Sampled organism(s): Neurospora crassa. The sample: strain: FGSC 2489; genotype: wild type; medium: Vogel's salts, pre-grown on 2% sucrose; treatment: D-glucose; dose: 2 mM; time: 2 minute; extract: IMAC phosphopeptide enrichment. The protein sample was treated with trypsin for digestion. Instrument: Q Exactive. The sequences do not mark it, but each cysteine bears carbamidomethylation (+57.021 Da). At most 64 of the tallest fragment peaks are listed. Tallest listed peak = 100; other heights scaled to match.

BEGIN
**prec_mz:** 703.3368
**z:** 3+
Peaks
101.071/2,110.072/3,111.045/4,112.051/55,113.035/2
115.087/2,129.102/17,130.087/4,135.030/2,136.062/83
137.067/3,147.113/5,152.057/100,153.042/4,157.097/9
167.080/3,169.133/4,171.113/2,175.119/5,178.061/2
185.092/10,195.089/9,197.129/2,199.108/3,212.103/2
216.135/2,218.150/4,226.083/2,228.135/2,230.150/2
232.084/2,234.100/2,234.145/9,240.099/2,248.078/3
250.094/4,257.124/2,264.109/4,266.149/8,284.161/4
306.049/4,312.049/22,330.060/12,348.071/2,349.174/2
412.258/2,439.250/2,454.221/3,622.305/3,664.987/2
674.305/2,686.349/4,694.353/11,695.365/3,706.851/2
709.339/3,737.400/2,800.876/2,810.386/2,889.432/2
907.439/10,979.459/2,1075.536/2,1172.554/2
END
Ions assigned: [(147.113, "y1 +K"), (234.145, "y2 +S"), (349.174, "y3 +D"), (622.305, "y6 +TTA"), (709.339, "y7 +S"), (810.386, "y8 +T"), (907.439, "y9 +P"), (454.221, "y9++"), (1075.536, "y11 +PA"), (185.092, "b2 +SP"), (284.161, "b3 +V"), (129.102, "y1-H2O"), (130.087, "y1-NH3"), (216.135, "y2-H2O"), (889.432, "y9-H2O"), (167.080, "b2-H2O"), (266.149, "b3-H2O"), (157.097, "a2"), (101.071, "immonium Q")]
Candidate: SPVQQTKPS[Phospho]PAPTSTTADSK [0.80]; alternatively SPVQQT[Phospho]KPSPAPTSTTADSK [0.15]
Same sequence; the site is what is uncertain.